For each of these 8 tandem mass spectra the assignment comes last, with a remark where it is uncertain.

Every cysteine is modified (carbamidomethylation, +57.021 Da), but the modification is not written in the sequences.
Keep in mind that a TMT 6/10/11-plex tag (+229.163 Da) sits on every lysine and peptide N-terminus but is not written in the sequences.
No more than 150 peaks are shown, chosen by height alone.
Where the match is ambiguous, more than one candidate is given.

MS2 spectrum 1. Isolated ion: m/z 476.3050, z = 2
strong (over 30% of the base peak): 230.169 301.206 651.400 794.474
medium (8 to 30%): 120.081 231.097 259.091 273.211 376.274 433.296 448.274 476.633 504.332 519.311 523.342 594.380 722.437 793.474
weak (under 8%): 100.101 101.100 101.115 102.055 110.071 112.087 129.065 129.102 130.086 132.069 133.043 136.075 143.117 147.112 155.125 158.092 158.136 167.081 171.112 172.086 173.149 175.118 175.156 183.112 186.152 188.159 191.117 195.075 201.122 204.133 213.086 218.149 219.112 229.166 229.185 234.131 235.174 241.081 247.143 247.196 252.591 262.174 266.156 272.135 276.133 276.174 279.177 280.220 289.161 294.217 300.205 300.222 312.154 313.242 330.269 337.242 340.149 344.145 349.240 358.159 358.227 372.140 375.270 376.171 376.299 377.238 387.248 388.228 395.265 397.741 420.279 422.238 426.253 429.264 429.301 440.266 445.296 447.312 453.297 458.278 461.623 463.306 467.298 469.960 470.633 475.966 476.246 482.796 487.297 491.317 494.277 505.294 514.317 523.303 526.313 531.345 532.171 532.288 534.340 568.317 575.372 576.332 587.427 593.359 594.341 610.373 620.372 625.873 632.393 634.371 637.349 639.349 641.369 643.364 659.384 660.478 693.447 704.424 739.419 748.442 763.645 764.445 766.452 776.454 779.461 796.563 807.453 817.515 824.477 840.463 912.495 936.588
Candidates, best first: unassigned

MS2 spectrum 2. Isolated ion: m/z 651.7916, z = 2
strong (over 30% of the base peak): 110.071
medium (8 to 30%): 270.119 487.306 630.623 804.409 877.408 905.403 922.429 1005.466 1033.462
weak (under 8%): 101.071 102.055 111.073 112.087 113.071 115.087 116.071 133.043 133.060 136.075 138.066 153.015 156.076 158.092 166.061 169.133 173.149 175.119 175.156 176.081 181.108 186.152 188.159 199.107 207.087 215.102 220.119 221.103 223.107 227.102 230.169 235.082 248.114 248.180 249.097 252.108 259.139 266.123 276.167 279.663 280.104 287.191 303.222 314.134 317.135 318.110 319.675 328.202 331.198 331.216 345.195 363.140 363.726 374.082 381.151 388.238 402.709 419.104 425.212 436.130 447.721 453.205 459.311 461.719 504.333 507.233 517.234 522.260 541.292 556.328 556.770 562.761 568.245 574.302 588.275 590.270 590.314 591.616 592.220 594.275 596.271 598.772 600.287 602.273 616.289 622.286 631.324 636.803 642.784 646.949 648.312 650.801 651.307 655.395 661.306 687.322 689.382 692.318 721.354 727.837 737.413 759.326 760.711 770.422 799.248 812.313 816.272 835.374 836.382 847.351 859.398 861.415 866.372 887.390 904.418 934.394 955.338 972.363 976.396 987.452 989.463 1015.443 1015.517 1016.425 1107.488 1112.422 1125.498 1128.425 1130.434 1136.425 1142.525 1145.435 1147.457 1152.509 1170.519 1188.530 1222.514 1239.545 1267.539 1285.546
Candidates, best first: no confident match

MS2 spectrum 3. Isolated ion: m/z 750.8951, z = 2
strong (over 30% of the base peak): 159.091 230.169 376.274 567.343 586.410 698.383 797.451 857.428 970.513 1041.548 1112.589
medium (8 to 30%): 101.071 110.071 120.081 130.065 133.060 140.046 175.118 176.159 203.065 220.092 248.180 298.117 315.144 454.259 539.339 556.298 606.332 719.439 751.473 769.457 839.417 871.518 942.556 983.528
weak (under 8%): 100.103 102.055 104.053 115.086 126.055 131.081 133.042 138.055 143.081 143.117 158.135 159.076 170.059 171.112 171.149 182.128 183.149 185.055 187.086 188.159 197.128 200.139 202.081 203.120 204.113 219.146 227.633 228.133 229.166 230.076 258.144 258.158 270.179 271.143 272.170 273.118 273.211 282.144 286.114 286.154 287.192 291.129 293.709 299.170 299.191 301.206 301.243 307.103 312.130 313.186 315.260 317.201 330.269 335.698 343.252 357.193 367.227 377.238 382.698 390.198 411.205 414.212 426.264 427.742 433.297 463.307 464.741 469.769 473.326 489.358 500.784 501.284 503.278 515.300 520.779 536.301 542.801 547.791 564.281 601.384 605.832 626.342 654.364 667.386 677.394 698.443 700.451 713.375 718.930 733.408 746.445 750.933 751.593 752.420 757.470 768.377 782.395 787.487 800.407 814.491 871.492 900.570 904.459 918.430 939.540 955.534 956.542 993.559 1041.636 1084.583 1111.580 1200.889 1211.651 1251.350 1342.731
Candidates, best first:
  SHIMVWQVASN 99%
Elemental formula: C64[13C]4H106N17[15N]O18S; Precursor mass error: -0.1 ppm; Cleavages seen: 10 of 10; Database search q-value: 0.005; Source protein: C-Jun-amino-terminal kinase-interacting protein 4 (NEMVEDRAFT_v1g87399, A7RNC5); Position in protein: 1101-1111
Peak identities: 101.071 (imm Q) | 104.053 (imm M) | 110.071 (imm H) | 133.060 (y1) | 159.091 (imm W) | 202.081 (y2-18) | 203.065 (y2-17) | 220.092 (y2) | 230.169 (intact tag) | 258.144 (internal VAS) | 273.118 (y3-18) | 291.129 (y3) | 299.170 (internal QVA) | 317.201 (b1) | 390.198 (y4) | 414.212 (internal VWQ) | 426.264 (a2) | 454.259 (b2) | 556.298 (b7^2) | 567.343 (b3) | 605.832 (b8^2) | 698.383 (b4) | 769.457 (a5) | 797.451 (b5) | 955.534 (a6) | 956.542 (a6+i) | 983.528 (b6) | 1111.580 (b7)

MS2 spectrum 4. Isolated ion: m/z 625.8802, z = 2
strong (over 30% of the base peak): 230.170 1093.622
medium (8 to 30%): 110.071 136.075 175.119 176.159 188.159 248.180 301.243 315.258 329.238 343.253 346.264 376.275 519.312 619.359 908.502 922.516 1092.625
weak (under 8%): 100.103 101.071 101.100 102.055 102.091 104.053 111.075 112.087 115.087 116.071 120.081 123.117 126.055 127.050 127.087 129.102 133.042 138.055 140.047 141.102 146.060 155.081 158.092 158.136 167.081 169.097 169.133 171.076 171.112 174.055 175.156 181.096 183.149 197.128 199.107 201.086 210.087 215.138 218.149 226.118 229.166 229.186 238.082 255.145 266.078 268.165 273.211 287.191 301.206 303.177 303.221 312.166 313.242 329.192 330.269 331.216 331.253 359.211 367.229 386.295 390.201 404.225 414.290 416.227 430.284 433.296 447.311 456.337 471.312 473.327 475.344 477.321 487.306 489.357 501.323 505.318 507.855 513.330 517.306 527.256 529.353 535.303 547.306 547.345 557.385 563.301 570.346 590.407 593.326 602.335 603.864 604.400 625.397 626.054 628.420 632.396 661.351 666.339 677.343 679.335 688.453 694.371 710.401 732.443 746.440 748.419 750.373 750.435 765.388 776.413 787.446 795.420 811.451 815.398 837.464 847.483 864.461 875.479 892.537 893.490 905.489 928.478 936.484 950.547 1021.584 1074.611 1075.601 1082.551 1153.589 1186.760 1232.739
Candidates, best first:
  ALSCLTK 85%
Elemental formula: C49[13C]8H101N11[15N]2O15S; Precursor mass error: -0.9 ppm; Cleavages seen: 6 of 6; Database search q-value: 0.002; Source protein: Condensation domain-containing protein (NEMVEDRAFT_v1g196095, A7REQ3); Position in protein: 101-107
Peak identities: 133.042 (imm C(cam)) | 230.170 (intact tag) | 273.211 (a1) | 301.206 (b1) | 376.275 (y1) | 386.295 (a2) | 414.290 (b2) | 473.327 (a3) | 477.321 (y2) | 501.323 (b3) | 590.407 (y3) | 661.351 (b4) | 750.435 (y4) | 837.464 (y5) | 847.483 (a6) | 875.479 (b6) | 950.547 (y6)

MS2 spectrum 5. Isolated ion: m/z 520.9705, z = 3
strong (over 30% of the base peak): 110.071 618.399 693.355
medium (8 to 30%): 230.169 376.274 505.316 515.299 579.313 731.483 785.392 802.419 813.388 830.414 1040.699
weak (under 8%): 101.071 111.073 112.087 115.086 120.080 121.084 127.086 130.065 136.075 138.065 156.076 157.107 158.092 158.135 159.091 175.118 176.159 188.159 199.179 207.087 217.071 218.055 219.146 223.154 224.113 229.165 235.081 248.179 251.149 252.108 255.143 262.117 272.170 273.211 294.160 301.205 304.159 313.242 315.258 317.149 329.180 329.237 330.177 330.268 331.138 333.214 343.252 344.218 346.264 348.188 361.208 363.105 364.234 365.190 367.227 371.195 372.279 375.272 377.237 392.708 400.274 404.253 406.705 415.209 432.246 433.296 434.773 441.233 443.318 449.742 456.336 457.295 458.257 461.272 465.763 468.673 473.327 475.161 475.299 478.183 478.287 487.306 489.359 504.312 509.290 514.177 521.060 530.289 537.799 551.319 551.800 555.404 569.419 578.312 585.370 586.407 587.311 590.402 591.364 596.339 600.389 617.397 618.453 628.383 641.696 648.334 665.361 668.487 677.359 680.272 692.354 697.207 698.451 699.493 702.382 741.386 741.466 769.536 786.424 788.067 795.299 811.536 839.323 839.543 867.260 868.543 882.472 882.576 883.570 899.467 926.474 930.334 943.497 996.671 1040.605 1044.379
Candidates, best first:
  MAFNHLIEK 99%
Elemental formula: C66[13C]8H119N15[15N]2O17S; Precursor mass error: -0.2 ppm; Cleavages seen: 8 of 8; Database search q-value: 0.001; Source protein: FF domain-containing protein (NEMVEDRAFT_v1g220829, A7T1A4); Position in protein: 35-43
Peak identities: 110.071 (imm H) | 111.073 (imm H+i) | 120.080 (imm F) | 121.084 (imm F+i) | 223.154 (internal HL-28) | 224.113 (internal NH-28) | 230.169 (intact tag) | 251.149 (internal HL) | 252.108 (internal NH) | 262.117 (internal FN) | 333.214 (a1) | 361.208 (b1) | 364.234 (internal HLI) | 365.190 (internal NHL) | 376.274 (y1) | 404.253 (a2) | 406.705 (b5-18^2) | 432.246 (b2) | 434.773 (y5^2) | 487.306 (y2-18) | 505.316 (y2) | 551.319 (a3) | 579.313 (b3) | 600.389 (y3-18) | 618.399 (y3) | 665.361 (a4) | 693.355 (b4) | 731.483 (y4) | 802.419 (a5) | 813.388 (b5-17) | 830.414 (b5) | 868.543 (y5) | 926.474 (b6-17) | 943.497 (b6)

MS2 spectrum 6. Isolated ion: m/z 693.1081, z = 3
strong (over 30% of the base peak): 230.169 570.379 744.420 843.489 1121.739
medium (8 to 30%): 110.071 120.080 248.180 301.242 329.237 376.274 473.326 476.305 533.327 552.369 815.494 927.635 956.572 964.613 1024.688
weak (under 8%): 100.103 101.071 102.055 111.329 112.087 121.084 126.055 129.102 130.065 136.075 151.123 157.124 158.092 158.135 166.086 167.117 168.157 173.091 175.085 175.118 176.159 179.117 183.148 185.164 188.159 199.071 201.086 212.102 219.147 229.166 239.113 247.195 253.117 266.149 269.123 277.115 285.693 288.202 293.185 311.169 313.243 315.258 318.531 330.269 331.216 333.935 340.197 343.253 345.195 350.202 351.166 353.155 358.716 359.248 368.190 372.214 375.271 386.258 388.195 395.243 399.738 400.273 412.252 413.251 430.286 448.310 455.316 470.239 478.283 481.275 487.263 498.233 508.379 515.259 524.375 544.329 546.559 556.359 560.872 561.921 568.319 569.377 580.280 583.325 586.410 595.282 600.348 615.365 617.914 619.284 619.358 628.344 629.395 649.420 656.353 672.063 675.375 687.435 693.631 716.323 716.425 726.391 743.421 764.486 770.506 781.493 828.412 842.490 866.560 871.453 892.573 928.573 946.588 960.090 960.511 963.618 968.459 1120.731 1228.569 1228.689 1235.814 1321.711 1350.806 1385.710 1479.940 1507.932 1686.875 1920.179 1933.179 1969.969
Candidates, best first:
  VFGPNVIPPKPPK 99%
Elemental formula: C92[13C]12H168N19[15N]3O21; Precursor mass error: -2.1 ppm; Cleavages seen: 11 of 12; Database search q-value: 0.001; Source protein: Cation-transporting P-type ATPase N-terminal domain-containing protein (NEMVEDRAFT_v1g166011, A7S3I0); Position in protein: 84-96
Peak identities: 120.080 (imm F) | 121.084 (imm F+i) | 212.102 (internal PN) | 230.169 (intact tag) | 269.123 (internal GPN) | 285.693 (y3^2) | 301.242 (a1) | 311.169 (internal PNV) | 329.237 (b1) | 359.248 (y1-17) | 368.190 (internal GPNV) | 376.274 (y1) | 448.310 (a2) | 455.316 (y2-18) | 473.326 (y2) | 476.305 (b2) | 533.327 (b3) | 552.369 (y3-18) | 570.379 (y3) | 617.914 (y7^2) | 649.420 (internal PPKP) | 687.435 (p-17^3) | 716.425 (a5) | 744.420 (b5) | 764.486 (y10-17^2) | 815.494 (a6) | 843.489 (b6) | 927.635 (y4) | 928.573 (a7) | 956.572 (b7) | 1024.688 (y5) | 1121.739 (y6) | 1479.940 (a10) | 1507.932 (b10)

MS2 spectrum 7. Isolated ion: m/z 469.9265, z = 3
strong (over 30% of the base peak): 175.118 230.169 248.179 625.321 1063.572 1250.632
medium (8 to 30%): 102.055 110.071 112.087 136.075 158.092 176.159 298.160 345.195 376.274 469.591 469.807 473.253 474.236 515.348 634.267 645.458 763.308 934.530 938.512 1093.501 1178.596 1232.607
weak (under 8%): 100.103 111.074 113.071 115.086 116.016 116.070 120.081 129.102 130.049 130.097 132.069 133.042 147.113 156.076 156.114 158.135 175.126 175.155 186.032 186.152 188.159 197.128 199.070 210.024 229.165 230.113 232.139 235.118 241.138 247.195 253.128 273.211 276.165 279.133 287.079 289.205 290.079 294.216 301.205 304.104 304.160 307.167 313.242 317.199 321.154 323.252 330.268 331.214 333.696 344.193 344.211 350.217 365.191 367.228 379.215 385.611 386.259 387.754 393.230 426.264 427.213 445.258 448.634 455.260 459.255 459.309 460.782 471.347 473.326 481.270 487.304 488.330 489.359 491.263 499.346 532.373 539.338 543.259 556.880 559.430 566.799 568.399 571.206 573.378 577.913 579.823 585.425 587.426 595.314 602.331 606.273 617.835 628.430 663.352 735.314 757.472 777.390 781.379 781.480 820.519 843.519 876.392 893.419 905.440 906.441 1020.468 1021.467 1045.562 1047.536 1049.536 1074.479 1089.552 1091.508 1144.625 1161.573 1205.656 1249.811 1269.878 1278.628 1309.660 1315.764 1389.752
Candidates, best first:
  DECEKLR 60%
  DECELKR 10%
These differ by one swap of neighbours.
Peak identities, assuming the first: 102.055 (imm E) | 112.087 (imm R-17) | 133.042 (imm C(cam)) | 158.092 (y1-17) | 175.118 (y1) | 230.169 (intact tag) | 317.199 (a1) | 345.195 (b1) | 387.754 (y4^2) | 459.255 (y5-17^2) | 474.236 (b2) | 606.273 (a3) | 628.430 (y3-17) | 634.267 (b3) | 645.458 (y3) | 735.314 (a4) | 757.472 (y4-17) | 763.308 (b4) | 934.530 (y5) | 1045.562 (y6-18) | 1063.572 (y6)

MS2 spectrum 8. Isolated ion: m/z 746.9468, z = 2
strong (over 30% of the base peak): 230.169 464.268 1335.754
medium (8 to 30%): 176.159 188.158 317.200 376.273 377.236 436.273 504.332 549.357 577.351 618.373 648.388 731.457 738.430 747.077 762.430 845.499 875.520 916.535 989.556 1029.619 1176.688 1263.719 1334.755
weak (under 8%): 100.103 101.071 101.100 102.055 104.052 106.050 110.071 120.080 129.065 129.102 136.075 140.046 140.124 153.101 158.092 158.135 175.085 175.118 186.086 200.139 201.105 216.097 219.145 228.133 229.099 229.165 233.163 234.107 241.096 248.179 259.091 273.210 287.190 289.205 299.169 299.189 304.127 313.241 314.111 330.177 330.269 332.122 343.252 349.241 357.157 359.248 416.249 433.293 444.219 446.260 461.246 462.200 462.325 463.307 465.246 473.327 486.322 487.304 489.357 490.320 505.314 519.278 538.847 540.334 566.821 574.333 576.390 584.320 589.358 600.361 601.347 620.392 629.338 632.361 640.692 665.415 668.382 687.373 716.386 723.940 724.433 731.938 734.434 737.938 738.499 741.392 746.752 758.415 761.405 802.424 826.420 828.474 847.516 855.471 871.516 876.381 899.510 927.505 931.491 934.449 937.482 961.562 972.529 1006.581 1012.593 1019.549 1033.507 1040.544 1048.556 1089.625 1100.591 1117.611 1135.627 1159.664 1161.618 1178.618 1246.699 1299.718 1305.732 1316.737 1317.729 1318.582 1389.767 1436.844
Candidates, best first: no confident match

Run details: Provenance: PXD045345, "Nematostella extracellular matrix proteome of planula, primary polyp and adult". Derived from Nematostella vectensis. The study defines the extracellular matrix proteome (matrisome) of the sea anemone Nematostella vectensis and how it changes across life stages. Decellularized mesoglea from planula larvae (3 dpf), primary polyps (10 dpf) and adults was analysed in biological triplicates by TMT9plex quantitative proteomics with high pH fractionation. Cleaved with trypsin. Data were collected on Q Exactive.